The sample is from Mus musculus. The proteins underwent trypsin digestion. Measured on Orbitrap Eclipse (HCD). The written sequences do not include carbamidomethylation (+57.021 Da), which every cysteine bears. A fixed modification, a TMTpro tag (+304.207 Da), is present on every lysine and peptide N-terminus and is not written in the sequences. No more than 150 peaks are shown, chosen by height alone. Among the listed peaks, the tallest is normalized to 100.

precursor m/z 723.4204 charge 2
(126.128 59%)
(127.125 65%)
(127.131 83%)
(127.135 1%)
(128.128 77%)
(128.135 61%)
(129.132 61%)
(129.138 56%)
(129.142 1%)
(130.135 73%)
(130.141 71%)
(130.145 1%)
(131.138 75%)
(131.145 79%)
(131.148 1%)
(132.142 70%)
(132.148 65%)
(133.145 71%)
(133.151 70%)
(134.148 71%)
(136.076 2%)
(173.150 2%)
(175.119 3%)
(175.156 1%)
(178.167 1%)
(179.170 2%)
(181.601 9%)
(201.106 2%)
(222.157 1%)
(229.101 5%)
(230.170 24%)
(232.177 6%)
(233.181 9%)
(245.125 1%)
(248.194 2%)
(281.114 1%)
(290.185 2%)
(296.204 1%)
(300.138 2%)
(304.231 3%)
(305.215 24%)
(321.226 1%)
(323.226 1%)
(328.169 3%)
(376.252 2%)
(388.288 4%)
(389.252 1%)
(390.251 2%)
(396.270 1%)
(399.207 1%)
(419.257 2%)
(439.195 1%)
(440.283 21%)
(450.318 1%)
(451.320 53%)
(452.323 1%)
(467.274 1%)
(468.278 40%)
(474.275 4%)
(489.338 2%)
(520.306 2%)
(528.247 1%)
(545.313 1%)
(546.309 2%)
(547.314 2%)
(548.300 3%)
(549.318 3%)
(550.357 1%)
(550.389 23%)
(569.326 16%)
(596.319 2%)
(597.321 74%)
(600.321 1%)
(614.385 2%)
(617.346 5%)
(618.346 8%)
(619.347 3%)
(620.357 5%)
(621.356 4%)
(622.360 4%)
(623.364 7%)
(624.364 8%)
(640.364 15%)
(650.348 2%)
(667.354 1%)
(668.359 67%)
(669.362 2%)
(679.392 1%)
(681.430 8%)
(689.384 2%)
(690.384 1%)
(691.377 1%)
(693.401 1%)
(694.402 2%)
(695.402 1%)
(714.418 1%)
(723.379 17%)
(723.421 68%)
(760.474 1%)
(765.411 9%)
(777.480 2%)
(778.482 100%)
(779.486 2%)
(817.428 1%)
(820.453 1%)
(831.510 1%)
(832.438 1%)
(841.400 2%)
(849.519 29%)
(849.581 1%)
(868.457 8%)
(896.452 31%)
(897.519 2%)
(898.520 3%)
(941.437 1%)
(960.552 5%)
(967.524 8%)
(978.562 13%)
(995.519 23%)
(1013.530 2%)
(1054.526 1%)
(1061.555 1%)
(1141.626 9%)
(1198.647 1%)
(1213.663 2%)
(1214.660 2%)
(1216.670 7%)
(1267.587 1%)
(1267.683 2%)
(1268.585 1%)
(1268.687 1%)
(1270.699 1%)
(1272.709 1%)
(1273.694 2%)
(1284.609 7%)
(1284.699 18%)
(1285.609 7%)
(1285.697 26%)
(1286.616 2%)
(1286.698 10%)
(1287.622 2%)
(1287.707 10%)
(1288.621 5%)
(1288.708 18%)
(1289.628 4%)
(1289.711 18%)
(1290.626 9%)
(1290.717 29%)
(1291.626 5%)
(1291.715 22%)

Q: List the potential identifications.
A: YEAPMVK (0.99)

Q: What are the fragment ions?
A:
reporter	126.128
reporter	127.125
reporter	127.131
reporter	127.135
reporter	128.128
reporter	128.135
reporter	129.132
reporter	129.138
reporter	129.142
reporter	130.135
reporter	130.141
reporter	130.145
reporter	131.138
reporter	131.145
reporter	131.148
reporter	132.142
reporter	132.148
reporter	133.145
reporter	133.151
reporter	134.148
imm Y	136.076
int(PM-CO)	201.106
int(PM)	229.101
int(APM)	300.138
intact tag	305.215
int(PMV)	328.169
int(APMV)	399.207
a1	440.283
y1	451.320
y1 iso1	452.323
b1	468.278
y2	550.389
a2	569.326
b2	597.321
a3	640.364
b3-H2O	650.348
b3	668.359
b3 iso1	669.362
y3	681.430
precursor-H2O^2+	714.418
precursor^2+	723.421
y4-H2O	760.474
b4	765.411
y4	778.482
y4 iso1	779.486
y5	849.519
a5	868.457
b5	896.452
y6-H2O	960.552
a6	967.524
y6	978.562
b6	995.519

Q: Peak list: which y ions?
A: y1, y2, y3, y4, y5 and y6.

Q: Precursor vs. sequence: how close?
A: The calculated m/z equals 723.4195; accordingly, the error equals +1.2 ppm.

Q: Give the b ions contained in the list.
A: b1, b2, b3, b4, b5 and b6.